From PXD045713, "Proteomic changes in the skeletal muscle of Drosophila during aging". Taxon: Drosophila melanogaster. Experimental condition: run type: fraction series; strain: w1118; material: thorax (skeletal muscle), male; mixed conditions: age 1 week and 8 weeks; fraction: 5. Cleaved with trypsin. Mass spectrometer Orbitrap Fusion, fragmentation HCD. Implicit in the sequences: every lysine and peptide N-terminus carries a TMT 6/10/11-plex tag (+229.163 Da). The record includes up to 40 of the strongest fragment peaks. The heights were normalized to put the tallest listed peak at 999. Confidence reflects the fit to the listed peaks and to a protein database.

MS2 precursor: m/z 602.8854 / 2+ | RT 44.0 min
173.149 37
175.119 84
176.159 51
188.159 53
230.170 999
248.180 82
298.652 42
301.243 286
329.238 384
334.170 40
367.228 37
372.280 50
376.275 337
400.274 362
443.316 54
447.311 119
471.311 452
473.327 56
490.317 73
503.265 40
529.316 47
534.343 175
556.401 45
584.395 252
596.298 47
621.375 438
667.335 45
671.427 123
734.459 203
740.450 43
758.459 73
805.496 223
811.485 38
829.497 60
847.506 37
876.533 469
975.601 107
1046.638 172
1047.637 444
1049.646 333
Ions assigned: {"y1": 376.275, "y2": 447.311, "y3": 534.343, "y4": 621.375, "y5": 734.459, "y6": 805.496, "y7": 876.533, "b1": 329.238, "b2": 400.274, "b3": 471.311, "b4": 584.395, "b5": 671.427, "b6": 758.459, "b7": 829.497, "b6-H2O": 740.450, "b7-H2O": 811.485, "a1": 301.243, "a2": 372.280, "a3": 443.316, "a4": 556.401, "intact tag": 230.170}
First choice: VAAISSAK (high)
Calculated mass: 1203.7593 Da
Precursor mass error: -2.5 ppm
Bond coverage: 7 of 7
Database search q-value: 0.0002
Protein: Dynactin subunit 2 (DCTN2-p50, Q7K2D2)
Measured neutral mass: 1203.756 Da